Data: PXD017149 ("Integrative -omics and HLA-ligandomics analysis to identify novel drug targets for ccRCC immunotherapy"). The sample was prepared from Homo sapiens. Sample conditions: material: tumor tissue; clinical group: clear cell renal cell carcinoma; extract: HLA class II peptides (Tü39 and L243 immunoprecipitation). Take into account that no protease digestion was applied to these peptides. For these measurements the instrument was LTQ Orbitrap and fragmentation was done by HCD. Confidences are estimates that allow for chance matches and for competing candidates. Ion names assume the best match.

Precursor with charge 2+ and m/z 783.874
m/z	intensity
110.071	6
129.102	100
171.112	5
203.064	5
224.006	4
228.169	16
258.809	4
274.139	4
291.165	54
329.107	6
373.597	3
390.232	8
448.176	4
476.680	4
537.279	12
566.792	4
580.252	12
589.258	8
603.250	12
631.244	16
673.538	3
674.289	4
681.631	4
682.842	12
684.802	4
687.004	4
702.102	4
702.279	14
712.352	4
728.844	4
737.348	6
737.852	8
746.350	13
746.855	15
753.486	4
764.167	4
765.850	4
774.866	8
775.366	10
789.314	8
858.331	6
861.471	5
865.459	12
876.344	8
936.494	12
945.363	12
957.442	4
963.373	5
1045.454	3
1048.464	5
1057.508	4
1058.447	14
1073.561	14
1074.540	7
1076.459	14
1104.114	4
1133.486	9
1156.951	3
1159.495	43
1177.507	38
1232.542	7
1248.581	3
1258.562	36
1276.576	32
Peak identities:
291.17 → y3
1159.50 → b12-H2O
1177.51 → b12
1258.56 → b13-H2O
1276.58 → b13
631.24 → b6
228.17 → int(VK)
746.86 → b15++ isotope
1073.56 → y11
702.28 → b7
1058.45 → b11-H2O
1076.46 → b11
746.35 → b15++
580.25 → b12-H2O++
865.46 → y9
936.49 → y10
682.84 → y14++
945.36 → b10-H2O
537.28 → y11++
603.25 → a6
775.37 → p-H2O++ isotope
876.34 → b9
774.87 → p-H2O++
737.85 → b15-H2O++ isotope
390.23 → y4
789.31 → b8
589.26 → b12++
858.33 → b9-H2O
737.35 → b15-H2O++
110.07 → imm. H
329.11 → b4-H2O
1048.46 → a11
963.37 → b10
203.06 → b2
274.14 → y3-NH3
674.29 → a7
1248.58 → a13
Peptide: SDGSFHASSSLTVKSG, 99%
Modified residues: none
Chemical formula: C65H103N19O26
Theoretical neutral mass: 1565.7322 Da
Explained intensity: 71%
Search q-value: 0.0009
From protein: IgG receptor FcRn large subunit p51 (FCGRT, P55899)
Observed mass: 1565.733 Da
Residues whose order the peaks leave open: S1-D2, G3-F5, K14-S15